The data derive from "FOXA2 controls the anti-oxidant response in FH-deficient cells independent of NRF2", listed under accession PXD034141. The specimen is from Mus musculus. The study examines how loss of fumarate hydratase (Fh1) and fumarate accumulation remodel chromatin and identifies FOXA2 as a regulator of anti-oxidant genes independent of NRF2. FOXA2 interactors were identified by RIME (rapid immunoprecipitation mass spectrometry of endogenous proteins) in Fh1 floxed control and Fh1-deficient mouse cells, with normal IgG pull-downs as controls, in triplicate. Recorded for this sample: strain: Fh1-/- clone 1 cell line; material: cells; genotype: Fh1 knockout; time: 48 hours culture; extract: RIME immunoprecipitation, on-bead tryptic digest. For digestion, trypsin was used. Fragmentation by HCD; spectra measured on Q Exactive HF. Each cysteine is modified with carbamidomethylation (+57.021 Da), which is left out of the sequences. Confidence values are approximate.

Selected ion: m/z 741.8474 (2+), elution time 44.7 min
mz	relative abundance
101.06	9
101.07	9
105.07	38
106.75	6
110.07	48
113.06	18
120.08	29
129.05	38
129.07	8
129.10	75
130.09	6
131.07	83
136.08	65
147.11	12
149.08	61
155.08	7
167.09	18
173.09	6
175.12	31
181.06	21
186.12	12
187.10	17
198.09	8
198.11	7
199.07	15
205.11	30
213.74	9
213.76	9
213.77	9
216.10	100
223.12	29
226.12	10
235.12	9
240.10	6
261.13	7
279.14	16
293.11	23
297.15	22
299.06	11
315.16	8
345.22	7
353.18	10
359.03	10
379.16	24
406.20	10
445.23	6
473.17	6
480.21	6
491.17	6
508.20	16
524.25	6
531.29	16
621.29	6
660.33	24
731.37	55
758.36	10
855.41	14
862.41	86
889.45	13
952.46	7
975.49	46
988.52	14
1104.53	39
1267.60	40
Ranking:
#1 SQYEIMAEK[+114.0317]NR [fairly high]
Mods: glutarylation on K9
Calculated monoisotopic mass: 1481.6820 Da
Precursor mass error: -1.2 ppm
Intensity explained: 44%
Bond coverage: 8 of 10
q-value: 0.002
Measured neutral mass: 1481.680 Da
Peak assignments: 175.12 -> y1, 531.29 -> y3, 660.33 -> y4, 731.37 -> y5, 862.41 -> y6, 975.49 -> y7, 1104.53 -> y8, 1267.60 -> y9, 216.10 -> b2, 379.16 -> b3, 508.20 -> b4, 621.29 -> b5, 198.09 -> b2-H2O, 199.07 -> b2-NH3, 491.17 -> b4-NH3, 480.21 -> a4, 293.11 -> int(YE), 406.20 -> int(YEI), 101.07 -> immonium Q, 136.08 -> immonium Y